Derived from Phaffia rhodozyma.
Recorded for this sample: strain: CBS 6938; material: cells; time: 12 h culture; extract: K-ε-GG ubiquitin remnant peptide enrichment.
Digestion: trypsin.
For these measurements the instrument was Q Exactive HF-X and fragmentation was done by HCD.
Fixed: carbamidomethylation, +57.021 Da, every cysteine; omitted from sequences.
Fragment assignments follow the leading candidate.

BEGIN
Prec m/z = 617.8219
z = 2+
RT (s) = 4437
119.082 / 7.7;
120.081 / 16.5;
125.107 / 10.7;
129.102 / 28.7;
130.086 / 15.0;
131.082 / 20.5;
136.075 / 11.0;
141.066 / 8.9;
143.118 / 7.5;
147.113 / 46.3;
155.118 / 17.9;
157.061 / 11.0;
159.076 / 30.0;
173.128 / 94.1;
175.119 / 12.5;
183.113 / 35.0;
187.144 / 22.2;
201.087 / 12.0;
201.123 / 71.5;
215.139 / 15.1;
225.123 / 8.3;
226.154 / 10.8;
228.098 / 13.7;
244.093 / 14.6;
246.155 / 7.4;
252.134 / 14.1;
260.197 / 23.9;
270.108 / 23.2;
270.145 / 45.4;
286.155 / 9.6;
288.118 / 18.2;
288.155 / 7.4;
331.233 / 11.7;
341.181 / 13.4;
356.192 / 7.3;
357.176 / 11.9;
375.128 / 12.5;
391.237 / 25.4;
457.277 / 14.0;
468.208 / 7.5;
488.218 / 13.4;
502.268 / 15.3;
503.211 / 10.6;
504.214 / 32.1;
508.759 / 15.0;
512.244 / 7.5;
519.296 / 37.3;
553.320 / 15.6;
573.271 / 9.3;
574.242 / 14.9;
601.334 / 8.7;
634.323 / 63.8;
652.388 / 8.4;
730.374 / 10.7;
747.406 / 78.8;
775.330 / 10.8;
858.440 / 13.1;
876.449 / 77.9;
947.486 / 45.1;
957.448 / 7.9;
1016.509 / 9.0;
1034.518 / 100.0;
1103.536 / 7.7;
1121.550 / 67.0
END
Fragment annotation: 147.113 [y1+ +K], 260.197 [y2+ +I], 391.237 [y3+ +M], 519.296 [y4+ +Q], 634.323 [y5+ +D], 747.406 [y6+ +I], 876.449 [y7+ +E], 947.486 [y8+ +A], 1034.518 [y9+ +S], 1121.550 [y10+ +S], 201.123 [b2+ +LS], 288.155 [b3+ +S], 129.102 [y1-H2O+], 130.086 [y1-NH3+], 502.268 [y4-NH3+], 730.374 [y6-NH3+], 858.440 [y7-H2O+], 1016.509 [y9-H2O+], 508.759 [y9-H2O++], 1103.536 [y10-H2O+], 183.113 [b2-H2O+], 270.145 [b3-H2O+], 341.181 [b4-H2O+], 173.128 [a2+], 131.082 [internal SA-CO], 141.066 [internal SA-H2O], 159.076 [internal SA], 201.087 [internal AE], 244.093 [internal DQ], 270.108 [internal SAE-H2O], 288.118 [internal SAE], 357.176 [internal IDQ], 488.218 [internal IDQM]
Ranking:
* LSSAEIDQMIK	0.99
Error: +1.4 ppm
Cleavages seen: 10 of 10
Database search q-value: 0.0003
Protein match: non-chaperonin molecular chaperone ATPase (A0A0F7ST05)
Neutral mass: 1233.629 Da
Order not fixed by the main ion series: none